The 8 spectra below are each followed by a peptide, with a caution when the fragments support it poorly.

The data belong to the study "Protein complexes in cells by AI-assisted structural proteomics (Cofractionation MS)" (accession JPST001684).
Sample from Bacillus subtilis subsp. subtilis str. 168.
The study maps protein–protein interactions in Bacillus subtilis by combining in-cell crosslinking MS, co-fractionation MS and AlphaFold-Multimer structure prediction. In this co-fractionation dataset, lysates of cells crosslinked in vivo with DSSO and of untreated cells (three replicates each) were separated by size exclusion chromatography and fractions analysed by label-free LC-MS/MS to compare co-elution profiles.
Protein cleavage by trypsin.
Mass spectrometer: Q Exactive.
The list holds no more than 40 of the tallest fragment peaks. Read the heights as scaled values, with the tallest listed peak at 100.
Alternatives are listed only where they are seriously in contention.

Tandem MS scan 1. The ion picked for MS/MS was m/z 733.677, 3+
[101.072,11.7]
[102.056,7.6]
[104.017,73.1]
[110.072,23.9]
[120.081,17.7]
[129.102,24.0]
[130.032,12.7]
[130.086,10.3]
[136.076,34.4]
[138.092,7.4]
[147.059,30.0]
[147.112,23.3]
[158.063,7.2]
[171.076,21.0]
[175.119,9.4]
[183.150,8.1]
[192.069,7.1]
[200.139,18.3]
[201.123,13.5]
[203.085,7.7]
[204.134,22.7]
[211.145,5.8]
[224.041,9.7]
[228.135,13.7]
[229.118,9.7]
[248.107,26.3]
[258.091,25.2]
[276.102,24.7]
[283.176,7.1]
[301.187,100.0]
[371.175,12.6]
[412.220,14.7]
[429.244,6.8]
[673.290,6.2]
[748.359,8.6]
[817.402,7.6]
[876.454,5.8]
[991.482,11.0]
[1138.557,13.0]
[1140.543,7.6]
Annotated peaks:
147.112: y1
204.134: y2
301.187: y3
429.244: y4
876.454: y8
991.482: y9
1138.557: y10
276.102: b2
129.102: y1-H2O
130.086: y1-NH3
283.176: y3-H2O
412.220: y4-NH3
258.091: b2-H2O
371.175: b3-H2O
147.059: a1
248.107: a2
200.139: QV-CO internal
201.123: IS internal
228.135: QV internal
101.072: imm(Q)
110.072: imm(H)
120.081: imm(F)
136.076: imm(Y)
Proposed peptides:
1) C[+71.0371]TISYDGHLFN[+0.9840]GYQVQPGK 90%

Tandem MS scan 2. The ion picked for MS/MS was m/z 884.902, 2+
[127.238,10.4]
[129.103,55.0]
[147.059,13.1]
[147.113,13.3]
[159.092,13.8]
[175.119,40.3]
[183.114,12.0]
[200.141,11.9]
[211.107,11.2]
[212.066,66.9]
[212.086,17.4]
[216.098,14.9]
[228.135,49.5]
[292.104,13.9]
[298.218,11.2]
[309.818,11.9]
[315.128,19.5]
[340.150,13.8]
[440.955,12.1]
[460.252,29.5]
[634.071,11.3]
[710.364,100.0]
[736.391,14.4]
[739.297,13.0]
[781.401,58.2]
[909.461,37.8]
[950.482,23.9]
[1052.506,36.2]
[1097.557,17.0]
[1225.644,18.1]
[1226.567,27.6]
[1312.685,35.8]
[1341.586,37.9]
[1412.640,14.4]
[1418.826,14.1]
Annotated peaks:
175.119: y1
710.364: y5
781.401: y6
909.461: y7
1226.567: y9
1341.586: y10
1412.640: y11
228.135: b2
211.107: b2-NH3
340.150: b3-NH3
200.141: a2
Proposed peptides:
1) LNEADC[+71.0371]E[+14.0157]QAPYFQR 40%

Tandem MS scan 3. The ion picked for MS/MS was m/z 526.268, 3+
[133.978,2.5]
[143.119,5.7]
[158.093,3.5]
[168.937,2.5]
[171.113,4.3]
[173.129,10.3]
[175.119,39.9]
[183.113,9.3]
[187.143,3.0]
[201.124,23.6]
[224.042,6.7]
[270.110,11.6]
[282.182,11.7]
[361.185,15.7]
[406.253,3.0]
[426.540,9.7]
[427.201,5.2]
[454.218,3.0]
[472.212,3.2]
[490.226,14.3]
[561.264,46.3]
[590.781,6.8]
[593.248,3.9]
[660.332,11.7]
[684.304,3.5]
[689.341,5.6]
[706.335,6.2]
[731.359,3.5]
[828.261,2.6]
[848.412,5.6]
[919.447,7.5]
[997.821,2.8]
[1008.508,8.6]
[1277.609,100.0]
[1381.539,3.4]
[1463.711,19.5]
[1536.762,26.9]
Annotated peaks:
175.119: y1
361.185: y3
490.226: y4
561.264: y5
660.332: y6
590.781: y12^2+
1277.609: y13
426.540: y13^3+
1463.711: y15
201.124: b2
158.093: y1-NH3
472.212: y4-H2O
183.113: b2-H2O
282.182: b3-H2O
173.129: a2
143.119: AV-CO internal
171.113: AV internal
Proposed peptides:
1) LSVPGDIAAAVAEADR with a sodium ion in place of a proton (+21.982 Da); the site is not settled 90%

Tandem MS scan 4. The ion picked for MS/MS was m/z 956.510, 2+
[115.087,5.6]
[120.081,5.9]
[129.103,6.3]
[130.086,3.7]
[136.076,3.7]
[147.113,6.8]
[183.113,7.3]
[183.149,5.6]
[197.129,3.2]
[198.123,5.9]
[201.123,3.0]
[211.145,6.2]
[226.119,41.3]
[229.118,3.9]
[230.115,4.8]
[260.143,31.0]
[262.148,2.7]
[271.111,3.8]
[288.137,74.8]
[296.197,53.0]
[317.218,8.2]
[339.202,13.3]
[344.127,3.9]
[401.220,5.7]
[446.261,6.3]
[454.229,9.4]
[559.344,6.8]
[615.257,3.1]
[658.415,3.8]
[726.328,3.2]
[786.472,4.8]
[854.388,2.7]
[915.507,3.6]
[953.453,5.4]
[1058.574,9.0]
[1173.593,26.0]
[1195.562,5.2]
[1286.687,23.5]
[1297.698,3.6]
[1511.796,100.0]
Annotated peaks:
147.113: y1
317.218: y3
446.261: y4
559.344: y5
658.415: y6
786.472: y7
915.507: y8
1058.574: y9
1173.593: y10
1286.687: y11
1511.796: y13
288.137: b2
401.220: b3
129.103: y1-H2O
130.086: y1-NH3
260.143: a2
183.149: IP-CO internal
198.123: PQ-CO internal
201.123: ID-CO internal
211.145: IP internal
226.119: PQ internal
229.118: ID internal
339.202: IPQ internal
454.229: PQID internal
726.328: PQIDE[+14.0157]E internal
Proposed peptides:
1) LC[+71.0371]IPQIDE[+14.0157]EQVLEGLK 35%

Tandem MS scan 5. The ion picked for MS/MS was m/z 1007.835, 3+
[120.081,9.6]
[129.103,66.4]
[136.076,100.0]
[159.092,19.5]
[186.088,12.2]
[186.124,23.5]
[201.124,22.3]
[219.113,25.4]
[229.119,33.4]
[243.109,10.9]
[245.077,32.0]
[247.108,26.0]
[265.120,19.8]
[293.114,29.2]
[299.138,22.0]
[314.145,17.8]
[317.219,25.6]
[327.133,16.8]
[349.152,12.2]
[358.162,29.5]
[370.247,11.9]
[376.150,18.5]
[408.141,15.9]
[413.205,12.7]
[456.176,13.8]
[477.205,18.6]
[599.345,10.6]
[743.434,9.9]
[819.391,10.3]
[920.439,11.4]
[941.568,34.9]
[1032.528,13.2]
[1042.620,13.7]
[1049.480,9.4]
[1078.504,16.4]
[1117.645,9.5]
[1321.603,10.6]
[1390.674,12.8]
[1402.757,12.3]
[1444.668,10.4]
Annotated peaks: -
Proposed peptides: no reliable match

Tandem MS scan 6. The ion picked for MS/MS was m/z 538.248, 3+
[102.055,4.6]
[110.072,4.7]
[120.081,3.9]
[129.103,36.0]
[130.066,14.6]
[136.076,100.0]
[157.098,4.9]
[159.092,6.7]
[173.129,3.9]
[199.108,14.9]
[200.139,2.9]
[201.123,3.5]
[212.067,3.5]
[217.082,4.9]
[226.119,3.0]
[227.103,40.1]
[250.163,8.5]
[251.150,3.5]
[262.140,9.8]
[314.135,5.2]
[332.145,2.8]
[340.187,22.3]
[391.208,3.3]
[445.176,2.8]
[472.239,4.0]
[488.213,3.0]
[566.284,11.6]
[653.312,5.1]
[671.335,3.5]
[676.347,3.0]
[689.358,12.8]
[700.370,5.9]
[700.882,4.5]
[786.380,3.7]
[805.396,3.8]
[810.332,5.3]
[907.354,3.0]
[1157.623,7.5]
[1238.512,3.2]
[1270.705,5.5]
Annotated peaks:
262.140: y2
810.332: b7
1238.512: b10
129.103: y1-H2O
472.239: y4-NH3
786.380: y6-NH3
102.055: imm(E)
159.092: imm(W)
Proposed peptides:
1) DRSEIANQWNLDK plus an aluminium ion in place of three protons (+23.958 Da), site not determined 40%

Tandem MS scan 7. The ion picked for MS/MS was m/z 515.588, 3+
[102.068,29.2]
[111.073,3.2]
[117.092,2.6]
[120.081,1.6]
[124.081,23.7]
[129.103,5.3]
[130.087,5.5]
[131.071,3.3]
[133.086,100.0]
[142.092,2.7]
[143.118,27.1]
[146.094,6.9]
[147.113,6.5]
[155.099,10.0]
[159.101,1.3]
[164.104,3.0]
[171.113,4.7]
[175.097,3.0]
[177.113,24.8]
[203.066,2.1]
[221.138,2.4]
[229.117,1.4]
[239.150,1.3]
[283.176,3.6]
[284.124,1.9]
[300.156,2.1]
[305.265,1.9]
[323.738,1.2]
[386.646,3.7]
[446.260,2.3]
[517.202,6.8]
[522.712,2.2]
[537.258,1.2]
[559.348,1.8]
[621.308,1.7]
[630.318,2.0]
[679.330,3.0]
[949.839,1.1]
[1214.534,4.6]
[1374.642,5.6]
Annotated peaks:
147.113: y1
446.260: y4
559.348: y5
537.258: y9^2+
630.318: y11^2+
1374.642: y12
171.113: b2
1214.534: b11
129.103: y1-H2O
130.087: y1-NH3
621.308: y11-H2O^2+
143.118: a2
300.156: LDA internal
120.081: imm(F)
Proposed peptides:
1) AVDSVFDTILDALK and a calcium ion in place of two protons (+37.947 Da), position not fixed by the fragments 75%

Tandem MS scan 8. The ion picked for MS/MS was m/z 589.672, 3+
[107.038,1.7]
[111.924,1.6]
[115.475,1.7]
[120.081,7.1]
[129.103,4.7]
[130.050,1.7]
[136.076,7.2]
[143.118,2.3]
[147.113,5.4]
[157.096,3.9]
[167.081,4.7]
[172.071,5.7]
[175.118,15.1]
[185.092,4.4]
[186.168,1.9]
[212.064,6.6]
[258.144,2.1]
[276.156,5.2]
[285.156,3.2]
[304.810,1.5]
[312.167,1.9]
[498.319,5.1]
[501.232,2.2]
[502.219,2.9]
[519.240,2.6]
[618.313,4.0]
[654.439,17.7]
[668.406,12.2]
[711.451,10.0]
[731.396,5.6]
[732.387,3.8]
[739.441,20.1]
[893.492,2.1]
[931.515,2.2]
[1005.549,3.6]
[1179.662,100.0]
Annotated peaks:
147.113: y1
276.156: y2
519.240: y4
618.313: y5
731.396: y6
931.515: y8
668.406: b6
739.441: b7
129.103: y1-H2O
258.144: y2-H2O
501.232: y4-H2O
502.219: y4-NH3
711.451: a7
Proposed peptides:
1) RLLDLGAPSIIVQN(deam)EK 90%
2) RLLDLGAPSIIVQ(deam)NEK 10%
The doubt is over which residue is modified.
Elemental formula: C78H135N21O25
Bond coverage: 8 of 15
Order not fixed by the main ion series: R1-G6, S9-I10, Q13-N14